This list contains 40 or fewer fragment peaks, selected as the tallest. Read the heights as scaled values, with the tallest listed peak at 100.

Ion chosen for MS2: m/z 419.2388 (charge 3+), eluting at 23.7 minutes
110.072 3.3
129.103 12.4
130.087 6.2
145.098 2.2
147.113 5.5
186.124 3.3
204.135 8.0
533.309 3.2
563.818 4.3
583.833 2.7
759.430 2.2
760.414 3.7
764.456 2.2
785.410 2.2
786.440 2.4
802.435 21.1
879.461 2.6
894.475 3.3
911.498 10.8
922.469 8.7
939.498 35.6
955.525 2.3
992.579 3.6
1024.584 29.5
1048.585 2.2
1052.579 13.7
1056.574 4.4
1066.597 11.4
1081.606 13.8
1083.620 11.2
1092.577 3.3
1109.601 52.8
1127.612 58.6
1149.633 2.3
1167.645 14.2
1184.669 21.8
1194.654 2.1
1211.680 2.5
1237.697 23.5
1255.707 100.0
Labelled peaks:
147.113,y1
204.135,y2
764.456,y7
1083.620,y9
1184.669,y10
802.435,b7
939.498,b8
1052.579,b9
1109.601,b10
129.103,y1-H2O
130.087,y1-NH3
186.124,y2-H2O
1066.597,y9-NH3
1167.645,y10-NH3
583.833,y10-H2O++
785.410,b7-NH3
922.469,b8-NH3
1092.577,b10-NH3
145.098,a2
911.498,a8
1024.584,a9
1081.606,a10
1255.707,parent
110.072,imm(H)
Shortlist:
1) ATYRGPRHIGK - 0.99
Modified residues: none
Error: +0.0 ppm
Matched intensity: 76%
Backbone bonds with an ion: 7 of 10
From protein: Very large A-kinase anchor protein (CRYBG3, Q68DQ2)
Species: Homo sapiens
Precursor neutral mass: 1254.695 Da
Order not shown by the fragments: Y3-R4, G5-R7

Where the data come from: Derived from Homo sapiens. Sample conditions: strain: ECN90 beta-cell line; material: pancreatic beta cells; treatment: interferon-alpha; fraction: even HPLC fractions pool. Note that the peptides were measured with no protease digestion. MS instrument: Q Exactive HF.